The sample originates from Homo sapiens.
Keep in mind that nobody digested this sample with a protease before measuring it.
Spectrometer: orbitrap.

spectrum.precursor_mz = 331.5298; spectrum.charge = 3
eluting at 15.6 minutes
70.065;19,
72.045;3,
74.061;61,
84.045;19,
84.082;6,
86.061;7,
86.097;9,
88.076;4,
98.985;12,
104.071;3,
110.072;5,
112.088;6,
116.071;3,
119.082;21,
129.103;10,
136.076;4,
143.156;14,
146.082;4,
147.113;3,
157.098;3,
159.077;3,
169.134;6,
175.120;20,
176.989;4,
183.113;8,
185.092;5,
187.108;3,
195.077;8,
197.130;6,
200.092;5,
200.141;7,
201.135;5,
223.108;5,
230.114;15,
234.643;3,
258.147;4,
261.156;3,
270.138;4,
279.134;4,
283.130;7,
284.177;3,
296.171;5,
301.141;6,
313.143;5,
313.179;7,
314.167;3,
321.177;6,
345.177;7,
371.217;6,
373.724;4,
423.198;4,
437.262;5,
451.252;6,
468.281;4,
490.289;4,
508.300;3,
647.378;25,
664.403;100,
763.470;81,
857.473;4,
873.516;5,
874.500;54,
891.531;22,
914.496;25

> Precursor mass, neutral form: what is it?
A neutral mass of 991.568 Da follows from (m/z − 1.00728) × 3.

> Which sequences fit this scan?
TQVPVHRR
Probability correct: 0.99

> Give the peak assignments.
70.065 [imm(P)]; 74.061 [a1]; 84.045 [imm(Q-NH3)]; 110.072 [imm(H)]; 112.088 [imm(R-NH3)]; 169.134 [internal VP-CO]; 175.120 [y1]; 197.130 [internal VP]; 230.114 [b2]; 234.643 [y3(2+)]; 284.177 [y4(2+)]; 373.724 [y6-NH3(2+)]; 451.252 [y3-NH3]; 468.281 [y3]; 490.289 [internal PVHR]; 647.378 [y5-NH3]; 664.403 [y5]; 763.470 [y6]; 874.500 [y7-NH3]; 891.531 [y7]

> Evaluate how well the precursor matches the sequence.
A theoretical m/z of 331.5298 puts the error at 0.0 ppm.